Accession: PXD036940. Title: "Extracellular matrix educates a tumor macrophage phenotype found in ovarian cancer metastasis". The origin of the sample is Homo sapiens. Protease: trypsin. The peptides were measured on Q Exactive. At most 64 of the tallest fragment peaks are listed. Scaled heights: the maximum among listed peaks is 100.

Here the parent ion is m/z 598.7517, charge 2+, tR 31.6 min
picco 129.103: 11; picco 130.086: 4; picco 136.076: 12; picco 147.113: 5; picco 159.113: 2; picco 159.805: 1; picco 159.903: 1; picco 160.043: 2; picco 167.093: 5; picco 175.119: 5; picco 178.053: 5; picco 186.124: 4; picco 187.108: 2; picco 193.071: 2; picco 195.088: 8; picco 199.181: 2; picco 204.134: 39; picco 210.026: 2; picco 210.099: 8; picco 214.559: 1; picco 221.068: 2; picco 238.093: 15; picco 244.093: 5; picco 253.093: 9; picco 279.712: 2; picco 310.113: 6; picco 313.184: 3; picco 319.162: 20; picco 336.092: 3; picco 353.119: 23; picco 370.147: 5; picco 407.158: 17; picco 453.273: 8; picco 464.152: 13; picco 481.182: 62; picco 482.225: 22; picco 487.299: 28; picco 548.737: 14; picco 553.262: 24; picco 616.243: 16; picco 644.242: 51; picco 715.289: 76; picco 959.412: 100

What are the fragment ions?
147.113 = y1 +K, 204.134 = y2 +G, 319.162 = y3 +D, 482.225 = y4 +Y, 553.262 = y5 +A, 959.412 = y8 +DQY, 548.737 = y9++ +H, 238.093 = b2 +[Carbamyl]-GH, 353.119 = b3 +D, 481.182 = b4 +Q, 644.242 = b5 +Y, 129.103 = y1-H2O, 130.086 = y1-NH3, 186.124 = y2-H2O, 187.108 = y2-NH3, 464.152 = b4-NH3, 210.099 = a2, 616.243 = a5, 244.093 = DQ internal, 253.093 = HD internal, 407.158 = DQY internal, 136.076 = Y immonium

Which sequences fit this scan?
[Carbamyl]-GHDQYAYDGK
Conf.: 0.90

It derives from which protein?
HLA class I histocompatibility antigen, B alpha chain (HLA-B, P01889), residues 136 to 145.

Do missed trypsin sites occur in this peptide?
The peptide contains none.

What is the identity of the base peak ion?
m/z 959.412 represents y8, namely the last 8 residues (DQYAYDGK), charge 1+.

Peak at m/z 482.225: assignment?
The annotation at m/z 482.225 is y4, which stands for the last 4 residues (YDGK), charge 1+.